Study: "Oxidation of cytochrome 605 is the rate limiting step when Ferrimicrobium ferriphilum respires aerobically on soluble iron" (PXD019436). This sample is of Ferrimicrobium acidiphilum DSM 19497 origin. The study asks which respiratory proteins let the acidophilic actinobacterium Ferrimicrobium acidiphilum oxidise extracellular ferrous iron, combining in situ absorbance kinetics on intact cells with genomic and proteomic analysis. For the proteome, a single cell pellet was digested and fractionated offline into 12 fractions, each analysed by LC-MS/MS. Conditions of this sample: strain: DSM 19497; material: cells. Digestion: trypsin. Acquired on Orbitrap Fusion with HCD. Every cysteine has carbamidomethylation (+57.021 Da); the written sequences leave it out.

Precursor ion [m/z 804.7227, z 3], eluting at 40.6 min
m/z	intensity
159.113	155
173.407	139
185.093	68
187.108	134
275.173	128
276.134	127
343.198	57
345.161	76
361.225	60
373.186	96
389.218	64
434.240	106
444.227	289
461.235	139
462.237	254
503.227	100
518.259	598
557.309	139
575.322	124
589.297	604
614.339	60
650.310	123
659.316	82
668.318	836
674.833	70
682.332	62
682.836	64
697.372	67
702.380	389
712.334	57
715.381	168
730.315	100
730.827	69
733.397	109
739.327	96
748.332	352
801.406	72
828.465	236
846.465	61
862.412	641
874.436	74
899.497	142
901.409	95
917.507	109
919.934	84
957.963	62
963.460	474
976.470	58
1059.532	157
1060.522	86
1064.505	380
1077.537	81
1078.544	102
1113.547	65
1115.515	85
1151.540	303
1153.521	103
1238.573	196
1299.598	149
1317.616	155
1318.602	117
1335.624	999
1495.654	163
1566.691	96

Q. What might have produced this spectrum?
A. SVFGAIGTIACPSSTTCLAGGQ(deam)GAK (confidence 0.95)

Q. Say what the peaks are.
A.
y_14	1335.62
y_14++	668.32
y_9	862.41
y_7	589.30
y_6	518.26
y_10	963.46
y_8	702.38
y_11	1064.51
y_15++	748.33
y_12	1151.54
b_5-H2O	444.23
b_5	462.24
b_9-H2O	828.47
y_13	1238.57
b_8-H2O	715.38
y_15	1495.65
b_11-H2O	1059.53
y_14-H2O	1317.62
a_2	159.11
b_10-H2O	899.50
y_5	461.24
b_6-H2O	557.31
b_2	187.11
y_3	275.17
FGA internal	276.13
b_6	575.32
y_14-NH3	1318.60
b_8	733.40
b_10	917.51
a_5	434.24
b_11 M+1	1078.54
y_16	1566.69
b_4-H2O	373.19
y_15-H2O++	739.33
y_14-H2O++	659.32
b_11	1077.54
IAC internal	345.16
PS internal	185.09
y_23++	1113.55
FGAI internal	389.22
b_9	846.47
b_7-H2O	614.34
AIGT internal	343.20

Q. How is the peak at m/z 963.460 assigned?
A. The m/z 963.460 peak is y_10, meaning the last 10 residues (TCLAGGQGAK), charge 1+.

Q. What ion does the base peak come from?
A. Peak at m/z 1335.624, assigned y_14: the last 14 residues (PSSTTCLAGGQGAK), charge 1+.